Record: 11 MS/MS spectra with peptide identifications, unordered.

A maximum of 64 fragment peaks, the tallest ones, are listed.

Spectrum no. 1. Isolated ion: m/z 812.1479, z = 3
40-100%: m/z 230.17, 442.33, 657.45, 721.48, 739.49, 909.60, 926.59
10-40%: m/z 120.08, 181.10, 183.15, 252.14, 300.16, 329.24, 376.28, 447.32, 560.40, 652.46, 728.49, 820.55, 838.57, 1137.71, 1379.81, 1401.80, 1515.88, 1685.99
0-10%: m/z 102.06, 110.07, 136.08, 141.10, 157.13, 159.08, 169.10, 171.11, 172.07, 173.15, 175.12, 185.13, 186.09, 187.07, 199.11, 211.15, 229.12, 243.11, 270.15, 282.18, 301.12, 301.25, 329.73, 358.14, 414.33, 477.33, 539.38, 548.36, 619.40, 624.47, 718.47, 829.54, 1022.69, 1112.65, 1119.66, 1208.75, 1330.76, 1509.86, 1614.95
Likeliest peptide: (+229.16)-VLPLSVALDANGEPTAPLAK(+229.16)
Confidence: firm, 99%
Could also be: none
Peak identities: 657.45 (y4); 926.59 (y7); 721.48 (b5-H2O); 909.60 (b7); 739.49 (b5); 442.33 (b2); 230.17 (whole tag); 376.28 (y1); 820.55 (b6-H2O); 838.57 (b6); 447.32 (y2); 181.10 (int(PT-H2O)); 728.49 (y5); 329.24 (b1); 1379.81 (b12); 652.46 (b4); 252.14 (int(PTA-H2O)); 1137.71 (b9); 560.40 (y3); 300.16 (int(ALD)); 183.15 (int(LP-CO)); 171.11 (int(VA)); 1022.69 (b8); 829.54 (y6); 539.38 (b3); 199.11 (int(PT)); 185.13 (int(AL)); 211.15 (int(LP)); 187.07 (int(DA)); 172.07 (int(NG)); 270.15 (int(PTA)); 301.25 (a1); 102.06 (imm(E)); 358.14 (int(DANG)); 301.12 (int(DAN)); 229.12 (int(LD)); 157.13 (int(AL-CO)); 282.18 (int(APL)); 186.09 (int(AN)); 169.10 (int(AP)); 159.08 (int(DA-CO)); 1112.65 (y9); 624.47 (a4); 1208.75 (b10); 414.33 (a2); 243.11 (int(ANG)); 141.10 (int(AP-CO))

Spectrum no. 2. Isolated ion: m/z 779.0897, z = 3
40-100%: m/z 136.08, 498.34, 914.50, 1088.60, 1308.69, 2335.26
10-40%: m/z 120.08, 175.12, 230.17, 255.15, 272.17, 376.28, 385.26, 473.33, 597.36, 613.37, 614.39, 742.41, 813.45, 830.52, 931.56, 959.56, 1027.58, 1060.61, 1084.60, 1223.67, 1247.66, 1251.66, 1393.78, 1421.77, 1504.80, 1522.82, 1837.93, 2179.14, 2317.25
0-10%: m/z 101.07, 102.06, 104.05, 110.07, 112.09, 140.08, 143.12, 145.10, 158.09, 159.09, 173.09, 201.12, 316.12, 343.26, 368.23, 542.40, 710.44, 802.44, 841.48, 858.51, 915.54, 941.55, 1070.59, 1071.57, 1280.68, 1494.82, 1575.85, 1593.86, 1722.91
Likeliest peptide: (+229.16)-IRDLMTEYGLTAEDILPR
Confidence: firm, 99%
Could also be: none
Peak identities: 1308.69 (b9); 1088.60 (b7); 2335.26 (p); 498.34 (y4); 914.50 (y8); 136.08 (imm(Y)); 1060.61 (a7); 1084.60 (y10); 1837.93 (b14); 813.45 (y7); 255.15 (y2-NH3); 272.17 (y2); 614.39 (b3); 1251.66 (b8); 230.17 (whole tag); 1421.77 (b10); 613.37 (y5); 175.12 (y1); 742.41 (y6); 1223.67 (a8); 1393.78 (a10); 1504.80 (b11-H2O); 1247.66 (y11); 1522.82 (b11); 385.26 (y3); 931.56 (a6); 597.36 (b3-NH3); 1027.58 (y9); 830.52 (a5); 959.56 (b6); 858.51 (b5); 104.05 (imm(M)); 710.44 (b4-NH3); 173.09 (int(TA)); 841.48 (b5-NH3); 1070.59 (b7-H2O); 102.06 (imm(E)); 1071.57 (b7-NH3); 1280.68 (a9); 145.10 (int(TA-CO)); 941.55 (b6-H2O); 1494.82 (a11); 112.09 (imm(R-NH3)); 1722.91 (b13); 316.12 (int(AED)); 368.23 (y3-NH3); 158.09 (y1-NH3); 1575.85 (b12-H2O); 343.26 (b1); 1593.86 (b12)

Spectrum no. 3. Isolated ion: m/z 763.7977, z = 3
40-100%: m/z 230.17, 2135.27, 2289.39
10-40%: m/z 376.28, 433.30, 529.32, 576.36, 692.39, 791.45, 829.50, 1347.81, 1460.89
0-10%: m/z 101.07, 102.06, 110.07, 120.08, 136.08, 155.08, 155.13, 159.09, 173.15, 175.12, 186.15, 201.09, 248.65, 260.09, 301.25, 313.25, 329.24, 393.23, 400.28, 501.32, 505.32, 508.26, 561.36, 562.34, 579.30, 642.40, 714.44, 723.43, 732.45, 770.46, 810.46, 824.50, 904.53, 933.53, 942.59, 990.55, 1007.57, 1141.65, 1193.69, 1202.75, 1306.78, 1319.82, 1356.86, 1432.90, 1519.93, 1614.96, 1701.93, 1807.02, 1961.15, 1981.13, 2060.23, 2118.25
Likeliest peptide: (+229.16)-VAELQYGK(+229.16)LPGLEGK(+229.16)
Confidence: firm, 99%
Could also be: none
Peak identities: 2289.39 (p); 230.17 (whole tag); 829.50 (y6); 1347.81 (b8); 376.28 (y1); 1460.89 (b9); 433.30 (y2); 529.32 (b3); 329.24 (b1); 1961.15 (y14); 301.25 (a1); 1432.90 (a9); 1319.82 (a8); 642.40 (b4); 770.46 (b5); 942.59 (y7); 400.28 (b2); 1356.86 (y9); 136.08 (imm(Y)); 562.34 (y3); 1519.93 (y10); 732.45 (y5); 101.07 (imm(Q)); 102.06 (imm(E)); 933.53 (b6); 501.32 (a3); 824.50 (y11++); 1614.96 (b11); 714.44 (y5-H2O); 990.55 (b7)

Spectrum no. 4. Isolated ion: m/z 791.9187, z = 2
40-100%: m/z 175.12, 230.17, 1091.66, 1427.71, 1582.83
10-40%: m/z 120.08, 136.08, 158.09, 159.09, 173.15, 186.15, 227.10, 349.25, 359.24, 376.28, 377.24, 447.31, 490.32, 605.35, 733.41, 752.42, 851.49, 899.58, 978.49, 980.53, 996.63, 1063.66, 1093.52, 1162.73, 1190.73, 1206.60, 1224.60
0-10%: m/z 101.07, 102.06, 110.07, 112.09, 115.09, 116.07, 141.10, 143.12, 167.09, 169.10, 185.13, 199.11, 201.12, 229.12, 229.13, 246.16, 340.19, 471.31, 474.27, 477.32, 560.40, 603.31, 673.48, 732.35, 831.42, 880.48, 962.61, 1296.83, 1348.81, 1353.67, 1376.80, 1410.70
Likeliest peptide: (+229.16)-FIDFVEEDIAR
Confidence: firm, 99%
Could also be: none
Peak identities: 1582.83 (p); 230.17 (whole tag); 175.12 (y1); 359.24 (y3); 605.35 (b3); 120.08 (imm(F)); 978.49 (y8); 1224.60 (b8); 377.24 (b1); 752.42 (b4); 851.49 (b5); 1206.60 (y10); 349.25 (a1); 158.09 (y1-NH3); 980.53 (b6); 490.32 (b2); 1093.52 (y9); 229.13 (y2-NH3); 603.31 (y5); 102.06 (imm(E)); 474.27 (y4); 112.09 (imm(R-NH3)); 246.16 (y2); 732.35 (y6); 831.42 (y7)

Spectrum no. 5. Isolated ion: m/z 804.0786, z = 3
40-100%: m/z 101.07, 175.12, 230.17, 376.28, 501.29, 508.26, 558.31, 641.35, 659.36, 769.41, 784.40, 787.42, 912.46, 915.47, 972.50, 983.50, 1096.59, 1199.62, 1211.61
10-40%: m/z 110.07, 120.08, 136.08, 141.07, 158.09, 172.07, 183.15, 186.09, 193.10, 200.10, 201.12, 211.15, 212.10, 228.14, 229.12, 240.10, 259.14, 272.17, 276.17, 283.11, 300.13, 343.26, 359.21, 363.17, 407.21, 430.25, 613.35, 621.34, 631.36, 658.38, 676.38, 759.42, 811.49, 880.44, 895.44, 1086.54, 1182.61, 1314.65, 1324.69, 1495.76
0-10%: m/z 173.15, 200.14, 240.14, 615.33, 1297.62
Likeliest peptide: (+229.16)-EAAGTQQGNLDIAQYITMTR
Confidence: firm, 99%
Could also be: none
Peak identities: 983.50 (y8); 787.42 (b6); 641.35 (b5-H2O); 659.36 (b5); 1211.61 (y10); 230.17 (whole tag); 558.31 (b4); 501.29 (b3); 769.41 (b6-H2O); 175.12 (y1); 101.07 (imm(Q)); 784.40 (y6); 1096.59 (y9); 508.26 (y4); 912.46 (y7); 915.47 (b7); 972.50 (b8); 1199.62 (b10); 430.25 (b2); 621.34 (y5); 136.08 (imm(Y)); 631.36 (a5); 359.21 (b1); 1086.54 (b9); 200.10 (int(AQ)); 276.17 (y2); 407.21 (y3); 1324.69 (y11); 158.09 (y1-NH3); 201.12 (int(LD-CO)); 259.14 (y2-NH3); 172.07 (int(GN)); 759.42 (a6); 228.14 (int(NL)); 1495.76 (y13); 363.17 (int(AQY)); 229.12 (int(LD)); 895.44 (y7-NH3); 1182.61 (b10-NH3); 186.09 (int(QG)); 300.13 (int(QGN)); 1314.65 (b11); 200.14 (int(NL-CO)); 1297.62 (b11-NH3)

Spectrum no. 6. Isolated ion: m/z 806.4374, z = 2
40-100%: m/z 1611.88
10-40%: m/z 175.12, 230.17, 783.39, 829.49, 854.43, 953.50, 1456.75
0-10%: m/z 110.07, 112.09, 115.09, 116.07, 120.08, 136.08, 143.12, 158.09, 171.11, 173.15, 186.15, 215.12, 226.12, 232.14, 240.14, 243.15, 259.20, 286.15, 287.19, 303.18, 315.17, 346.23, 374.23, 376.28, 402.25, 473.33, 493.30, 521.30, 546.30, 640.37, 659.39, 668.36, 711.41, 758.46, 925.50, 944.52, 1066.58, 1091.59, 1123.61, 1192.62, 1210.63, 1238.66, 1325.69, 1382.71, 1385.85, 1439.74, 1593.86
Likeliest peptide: (+229.16)-GSFFDAVIGSVAGR
Confidence: firm, 99%
Could also be: none
Peak identities: 1611.88 (p); 829.49 (y9); 783.39 (b5); 854.43 (b6); 953.50 (b7); 230.17 (whole tag); 175.12 (y1); 120.08 (imm(F)); 374.23 (b2); 521.30 (b3); 158.09 (y1-NH3); 1066.58 (b8); 287.19 (b1); 944.52 (y10); 1091.59 (y11); 286.15 (y3-NH3); 659.39 (y7); 546.30 (y6); 668.36 (b4); 112.09 (imm(R-NH3)); 493.30 (a3); 1325.69 (y13); 346.23 (a2); 925.50 (a7); 1238.66 (y12); 758.46 (y8); 215.12 (y2-NH3); 640.37 (a4); 1123.61 (b9); 303.18 (y3); 171.11 (int(AV)); 1210.63 (b10); 1192.62 (b10-H2O); 315.17 (int(GSVA)); 143.12 (int(AV-CO)); 232.14 (y2); 259.20 (a1); 402.25 (y4)

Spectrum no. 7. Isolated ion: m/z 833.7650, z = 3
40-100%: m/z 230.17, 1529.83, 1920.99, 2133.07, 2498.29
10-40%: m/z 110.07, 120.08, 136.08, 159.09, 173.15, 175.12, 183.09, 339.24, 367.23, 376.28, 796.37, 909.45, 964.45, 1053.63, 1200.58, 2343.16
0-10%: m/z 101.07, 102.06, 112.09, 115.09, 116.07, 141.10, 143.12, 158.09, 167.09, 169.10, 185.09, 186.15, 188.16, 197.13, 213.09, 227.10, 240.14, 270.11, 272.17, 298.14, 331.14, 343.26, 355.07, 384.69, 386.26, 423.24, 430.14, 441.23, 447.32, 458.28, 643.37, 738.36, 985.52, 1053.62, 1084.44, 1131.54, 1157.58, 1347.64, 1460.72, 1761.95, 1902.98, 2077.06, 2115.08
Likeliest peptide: (+229.16)-HPDGC(+57.02)LLLFPRPEWETFR
Confidence: good, 90%
Could also be: none
Peak identities: 230.17 (whole tag); 2133.07 (y17); 1920.99 (y15); 367.23 (b1); 175.12 (y1); 159.09 (imm(W)); 120.08 (imm(F)); 110.07 (imm(H)); 909.45 (b6); 339.24 (a1); 796.37 (b5); 1200.58 (y9-NH3); 964.45 (y7); 1347.64 (y10-NH3); 112.09 (imm(R-NH3)); 1761.95 (b13); 738.36 (y5); 2077.06 (b15); 158.09 (y1-NH3); 423.24 (y3); 2115.08 (y17-H2O); 213.09 (int(PD)); 430.14 (int(PDGC(+57.02))); 185.09 (int(PD-CO)); 1460.72 (y11-NH3); 102.06 (imm(E)); 227.10 (int(PE)); 270.11 (int(PDG)); 331.14 (int(GC(+57.02)L)); 1902.98 (y15-H2O)

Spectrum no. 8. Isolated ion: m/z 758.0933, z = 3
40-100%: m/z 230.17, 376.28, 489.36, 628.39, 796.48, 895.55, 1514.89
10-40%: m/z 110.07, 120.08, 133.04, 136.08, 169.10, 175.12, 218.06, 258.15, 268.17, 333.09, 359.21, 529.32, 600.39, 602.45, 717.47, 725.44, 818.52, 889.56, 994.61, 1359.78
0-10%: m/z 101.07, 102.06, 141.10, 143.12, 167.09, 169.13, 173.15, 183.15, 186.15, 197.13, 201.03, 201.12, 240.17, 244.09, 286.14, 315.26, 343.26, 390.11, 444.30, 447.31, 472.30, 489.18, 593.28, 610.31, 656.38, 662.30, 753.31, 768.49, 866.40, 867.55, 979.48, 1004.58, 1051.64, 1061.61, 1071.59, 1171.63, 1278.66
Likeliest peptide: (+229.16)-ELGVPAVVGC(+57.02)GDATDILK(+229.16)
Confidence: firm, 99%
Could also be: none
Peak identities: 628.39 (b4); 376.28 (y1); 796.48 (b6); 489.36 (y2); 230.17 (whole tag); 895.55 (b7); 529.32 (b3); 602.45 (y3); 717.47 (y4); 600.39 (a4); 818.52 (y5); 725.44 (b5); 169.10 (int(PA)); 994.61 (b8); 133.04 (imm(C(cam))); 268.17 (int(VPA)); 333.09 (int(C(+57.02)GD)); 218.06 (int(GC(+57.02))); 889.56 (y6); 359.21 (b1); 1278.66 (y10); 472.30 (b2); 1061.61 (y8); 867.55 (a7); 390.11 (int(GC(+57.02)GD)); 444.30 (a2); 169.13 (int(VP-CO)); 768.49 (a6); 102.06 (imm(E)); 141.10 (int(PA-CO)); 1051.64 (b9); 197.13 (int(VP)); 244.09 (int(GDA)); 1004.58 (y7)

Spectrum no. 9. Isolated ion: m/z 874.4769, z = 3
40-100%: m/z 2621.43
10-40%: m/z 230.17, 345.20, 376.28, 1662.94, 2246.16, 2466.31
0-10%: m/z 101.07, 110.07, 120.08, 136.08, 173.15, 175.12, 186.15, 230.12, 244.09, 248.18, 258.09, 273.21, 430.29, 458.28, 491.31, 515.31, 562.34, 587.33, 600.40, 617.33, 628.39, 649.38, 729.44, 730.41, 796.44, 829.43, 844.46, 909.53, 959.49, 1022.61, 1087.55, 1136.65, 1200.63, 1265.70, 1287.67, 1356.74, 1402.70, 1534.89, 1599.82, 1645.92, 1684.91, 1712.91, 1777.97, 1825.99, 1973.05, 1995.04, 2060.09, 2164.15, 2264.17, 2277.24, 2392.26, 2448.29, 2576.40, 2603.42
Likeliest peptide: (+229.16)-DIGLTDDQIRENLLFSADK(+229.16)
Confidence: firm, 99%
Could also be: none
Peak identities: 2621.43 (p); 376.28 (y1); 230.17 (whole tag); 345.20 (b1); 1662.94 (y12); 2246.16 (b18); 959.49 (b7); 1777.97 (y13); 2277.24 (y18); 2164.15 (y17); 844.46 (b6); 796.44 (y5); 458.28 (b2); 649.38 (y4); 628.39 (b4); 515.31 (b3); 430.29 (a2); 909.53 (y6); 1087.55 (b8); 1825.99 (b14); 120.08 (imm(F)); 491.31 (y2); 1684.91 (a13); 1645.92 (y12-NH3); 562.34 (y3); 1599.82 (b12); 1973.05 (b15); 1200.63 (b9); 1712.91 (b13); 600.40 (a4); 101.07 (imm(Q)); 244.09 (int(DQ)); 1136.65 (y8); 729.44 (b5); 1356.74 (b10); 2060.09 (b16); 1265.70 (y9); 1022.61 (y7); 1534.89 (y11)

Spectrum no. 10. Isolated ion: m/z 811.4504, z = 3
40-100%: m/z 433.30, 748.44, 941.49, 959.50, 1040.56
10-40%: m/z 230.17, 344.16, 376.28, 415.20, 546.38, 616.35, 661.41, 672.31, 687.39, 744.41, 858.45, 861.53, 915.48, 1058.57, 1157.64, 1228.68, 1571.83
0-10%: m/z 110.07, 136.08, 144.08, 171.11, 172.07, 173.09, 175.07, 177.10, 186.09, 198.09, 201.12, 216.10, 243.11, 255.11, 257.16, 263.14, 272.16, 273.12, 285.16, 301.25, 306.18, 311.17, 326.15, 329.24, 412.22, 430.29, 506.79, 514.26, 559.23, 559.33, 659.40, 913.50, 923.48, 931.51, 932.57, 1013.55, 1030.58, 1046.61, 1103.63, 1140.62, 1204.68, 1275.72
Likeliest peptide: (+229.16)-VTEGAGNTVVATGNAISDIGK(+229.16)
Confidence: firm, 99%
Could also be: none
Peak identities: 941.49 (b8-H2O); 959.50 (b8); 748.44 (y5); 433.30 (y2); 1040.56 (b9-H2O); 1058.57 (b9); 546.38 (y3); 1157.64 (b10); 861.53 (y6); 230.17 (whole tag); 687.39 (b5); 858.45 (b7); 744.41 (b6); 376.28 (y1); 661.41 (y4); 1571.83 (b15); 344.16 (int(AGNT)); 616.35 (b4); 1228.68 (b11); 1103.63 (y9); 559.33 (b3); 329.24 (b1); 172.07 (int(GN)); 273.12 (int(GNT)); 243.11 (int(AGN)); 932.57 (y7); 255.11 (int(GNT-H2O)); 1030.58 (a9); 931.51 (a8); 1204.68 (y10); 1046.61 (y8); 1275.72 (y11); 201.12 (int(TV)); 173.09 (int(AT)); 198.09 (int(NT-H2O)); 430.29 (b2); 659.40 (a5); 186.09 (int(NA)); 272.16 (int(VAT)); 301.25 (a1); 144.08 (int(GN-CO)); 216.10 (int(NT)); 171.11 (int(VA)); 1140.62 (b10-NH3)

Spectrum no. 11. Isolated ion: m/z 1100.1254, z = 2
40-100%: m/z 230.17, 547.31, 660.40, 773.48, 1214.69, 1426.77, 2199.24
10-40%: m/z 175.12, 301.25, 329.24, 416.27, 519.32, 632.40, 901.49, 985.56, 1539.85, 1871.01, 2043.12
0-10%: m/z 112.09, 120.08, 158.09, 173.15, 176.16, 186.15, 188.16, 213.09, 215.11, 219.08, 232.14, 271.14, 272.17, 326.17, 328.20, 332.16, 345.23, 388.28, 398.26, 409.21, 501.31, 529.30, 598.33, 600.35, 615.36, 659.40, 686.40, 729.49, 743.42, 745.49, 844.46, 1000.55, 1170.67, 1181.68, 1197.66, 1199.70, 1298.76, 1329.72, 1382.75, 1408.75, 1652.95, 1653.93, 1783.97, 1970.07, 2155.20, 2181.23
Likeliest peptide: (+229.16)-VSMLLPDLTVGTGANGVIGR
Confidence: firm, 99%
Could also be: none
Peak identities: 660.40 (b4); 1426.77 (y15); 2199.24 (p); 547.31 (b3); 773.48 (b5); 230.17 (whole tag); 1214.69 (y13); 416.27 (b2); 329.24 (b1); 301.25 (a1); 1539.85 (y16); 632.40 (a4); 1871.01 (y19); 519.32 (a3); 901.49 (y10); 985.56 (b7); 175.12 (y1); 745.49 (a5); 529.30 (b3-H2O); 213.09 (int(PD)); 1000.55 (y11); 501.31 (y5); 1783.97 (y18); 1408.75 (y15-H2O); 326.17 (int(LPD)); 388.28 (a2); 1329.72 (y14); 743.42 (y8); 1199.70 (b9); 232.14 (y2); 398.26 (b2-H2O); 1652.95 (y17); 345.23 (y3); 219.08 (int(SM)); 328.20 (y3-NH3); 271.14 (int(NGV)); 215.11 (y2-NH3); 332.16 (int(SML)); 598.33 (y6-NH3); 615.36 (y6); 112.09 (imm(R-NH3)); 1181.68 (b9-H2O); 844.46 (y9); 158.09 (y1-NH3); 686.40 (y7); 1197.66 (y13-NH3); 1298.76 (b10)

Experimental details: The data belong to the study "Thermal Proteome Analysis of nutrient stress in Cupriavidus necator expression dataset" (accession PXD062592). Taxonomy: Cupriavidus necator H16. The digesting enzyme was trypsin. The measurements were made on Q Exactive. Charge deconvolution was applied to those fragments whose charge was readable.